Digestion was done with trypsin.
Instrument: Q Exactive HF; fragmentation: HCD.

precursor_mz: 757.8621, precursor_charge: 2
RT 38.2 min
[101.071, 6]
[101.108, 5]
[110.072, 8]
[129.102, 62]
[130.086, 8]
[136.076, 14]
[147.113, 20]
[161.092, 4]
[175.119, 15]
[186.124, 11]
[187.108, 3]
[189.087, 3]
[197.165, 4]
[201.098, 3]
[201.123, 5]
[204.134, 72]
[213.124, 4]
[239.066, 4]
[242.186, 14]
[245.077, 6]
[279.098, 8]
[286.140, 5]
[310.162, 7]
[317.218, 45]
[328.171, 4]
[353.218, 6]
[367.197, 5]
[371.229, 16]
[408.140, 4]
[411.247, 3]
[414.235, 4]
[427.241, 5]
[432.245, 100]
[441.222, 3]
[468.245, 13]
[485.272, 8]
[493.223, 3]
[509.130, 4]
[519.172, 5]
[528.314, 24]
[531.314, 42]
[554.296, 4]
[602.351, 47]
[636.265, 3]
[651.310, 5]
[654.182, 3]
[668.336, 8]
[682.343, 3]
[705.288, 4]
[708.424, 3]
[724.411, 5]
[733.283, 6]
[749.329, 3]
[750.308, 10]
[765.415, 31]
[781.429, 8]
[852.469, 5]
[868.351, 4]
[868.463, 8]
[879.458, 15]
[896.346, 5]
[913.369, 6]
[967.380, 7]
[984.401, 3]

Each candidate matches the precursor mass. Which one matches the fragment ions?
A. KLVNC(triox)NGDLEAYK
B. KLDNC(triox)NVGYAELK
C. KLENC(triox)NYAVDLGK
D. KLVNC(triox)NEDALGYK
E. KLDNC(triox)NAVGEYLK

C

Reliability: 90%
Interpreted peaks: {"432.245": "y4", "204.134": "y2", "129.102": "y1-H2O", "602.351": "y6", "317.218": "y3", "531.314": "y5", "765.415": "y7", "147.113": "y1", "371.229": "b3", "879.458": "y8", "136.076": "immonium Y", "242.186": "b2", "468.245": "b4-NH3", "186.124": "y2-H2O", "750.308": "b6", "130.086": "y1-NH3", "485.272": "b4", "967.380": "b8-NH3", "913.369": "b7", "353.218": "b3-H2O", "733.283": "b6-NH3", "896.346": "b7-NH3", "101.108": "a1", "286.140": "internal AVD", "414.235": "y4-H2O", "509.130": "internal ENC(triox)N", "187.108": "y2-NH3", "984.401": "b8", "636.265": "b5"}